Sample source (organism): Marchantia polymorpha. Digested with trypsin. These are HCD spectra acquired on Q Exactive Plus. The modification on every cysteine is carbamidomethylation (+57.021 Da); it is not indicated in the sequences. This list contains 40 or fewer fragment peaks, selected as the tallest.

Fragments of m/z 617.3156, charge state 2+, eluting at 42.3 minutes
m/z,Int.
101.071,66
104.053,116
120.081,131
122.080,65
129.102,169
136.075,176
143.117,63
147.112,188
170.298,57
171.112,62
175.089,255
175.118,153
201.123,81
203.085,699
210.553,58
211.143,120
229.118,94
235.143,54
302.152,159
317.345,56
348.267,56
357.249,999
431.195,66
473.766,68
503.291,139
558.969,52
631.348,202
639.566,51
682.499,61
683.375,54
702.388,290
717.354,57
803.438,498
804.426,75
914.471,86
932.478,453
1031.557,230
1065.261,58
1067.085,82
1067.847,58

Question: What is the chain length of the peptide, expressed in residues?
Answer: Number of residues: 12.

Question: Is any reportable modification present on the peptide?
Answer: The answer is yes: deamidation on Q4.

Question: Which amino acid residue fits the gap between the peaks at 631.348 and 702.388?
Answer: The gap amounts to 71.040; the matching residue is alanine (A) at residue mass 71.037.

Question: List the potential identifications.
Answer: MAVQ(+0.98)TAQTGGLR (confidence 99%)

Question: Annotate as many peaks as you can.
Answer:
175.118	y(1)
503.291	y(5)
631.348	y(6)
702.388	y(7)
803.438	y(8)
932.478	y(9)
1031.557	y(10)
203.085	b(2)
302.152	b(3)
431.195	b(4)
914.471	y(9)-H2O
175.089	a(2)
143.117	AV-CO internal
171.112	AV internal
201.123	VQ(+0.98)-CO internal
229.118	VQ(+0.98) internal
101.071	imm(Q)
104.053	imm(M)

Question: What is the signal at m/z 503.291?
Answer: The ion at m/z 503.291 is y(5), corresponding to the last 5 residues (TGGLR), charge 1+.

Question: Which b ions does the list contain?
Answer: b2, b3 and b4.

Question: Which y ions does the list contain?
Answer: y1, y5, y6, y7, y8, y9 and y10.

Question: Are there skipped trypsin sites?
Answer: None present.